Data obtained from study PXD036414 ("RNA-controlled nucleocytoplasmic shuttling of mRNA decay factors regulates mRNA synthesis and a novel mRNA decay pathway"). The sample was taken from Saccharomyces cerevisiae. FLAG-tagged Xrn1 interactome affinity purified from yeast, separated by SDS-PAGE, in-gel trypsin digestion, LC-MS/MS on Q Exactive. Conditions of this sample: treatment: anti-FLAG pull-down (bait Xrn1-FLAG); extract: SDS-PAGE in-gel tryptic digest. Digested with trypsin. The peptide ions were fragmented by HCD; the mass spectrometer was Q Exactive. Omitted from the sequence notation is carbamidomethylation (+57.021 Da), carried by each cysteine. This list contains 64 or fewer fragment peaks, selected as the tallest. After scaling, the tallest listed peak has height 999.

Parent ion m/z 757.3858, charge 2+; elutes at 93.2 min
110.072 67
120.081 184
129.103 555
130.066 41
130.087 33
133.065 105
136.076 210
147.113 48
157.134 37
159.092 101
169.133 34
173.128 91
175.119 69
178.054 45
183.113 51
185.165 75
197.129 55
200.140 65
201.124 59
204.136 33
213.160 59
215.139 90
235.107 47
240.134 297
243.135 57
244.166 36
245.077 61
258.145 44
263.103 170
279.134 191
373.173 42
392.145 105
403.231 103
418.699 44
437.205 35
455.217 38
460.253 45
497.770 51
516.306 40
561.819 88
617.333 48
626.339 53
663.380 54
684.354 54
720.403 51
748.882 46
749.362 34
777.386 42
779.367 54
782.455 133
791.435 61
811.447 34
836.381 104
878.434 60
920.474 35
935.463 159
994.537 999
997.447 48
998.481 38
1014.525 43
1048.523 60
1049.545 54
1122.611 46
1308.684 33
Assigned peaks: 175.119 -> y1 +R, 782.455 -> y6, 994.537 -> y8 +PD, 497.770 -> y8++, 561.819 -> y9++ +K, 626.339 -> y10++ +E, 263.103 -> b2 +FD, 392.145 -> b3 +E, 617.333 -> y10-H2O++, 235.107 -> a2, 748.882 -> parent-NH3++, 373.173 -> internal-DEK, 120.081 -> F immonium, 136.076 -> Y immonium
Sequence: FDEKPDYLFLAR
Reliability: probable, 90%
Modifications: none; Calculated mass: 1512.7613 Da; Mass error: -2.8 ppm; Intensity explained: 38%; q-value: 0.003; Precursor neutral mass: 1512.757 Da